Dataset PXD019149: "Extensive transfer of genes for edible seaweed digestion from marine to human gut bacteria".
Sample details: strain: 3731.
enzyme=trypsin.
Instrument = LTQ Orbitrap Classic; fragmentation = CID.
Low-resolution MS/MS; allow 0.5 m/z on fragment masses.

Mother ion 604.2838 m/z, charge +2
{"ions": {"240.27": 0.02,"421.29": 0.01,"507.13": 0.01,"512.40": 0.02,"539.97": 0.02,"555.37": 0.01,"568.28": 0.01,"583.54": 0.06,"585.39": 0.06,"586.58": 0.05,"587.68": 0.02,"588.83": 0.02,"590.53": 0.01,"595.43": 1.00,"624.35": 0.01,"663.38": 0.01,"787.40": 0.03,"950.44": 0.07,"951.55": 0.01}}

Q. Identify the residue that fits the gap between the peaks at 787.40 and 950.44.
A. The observed gap, 163.04, agrees with the residue mass of tyrosine (Y), 163.06.

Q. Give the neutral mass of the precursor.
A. 1206.553 Da; that is (m/z − 1.00728) times 2.

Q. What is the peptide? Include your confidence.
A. EKYYNEFSK (very high, 99%)

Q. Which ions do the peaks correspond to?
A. p-H2O 2+ at 595.43; y7 at 950.44; y6 at 787.40; y7 isotope at 951.55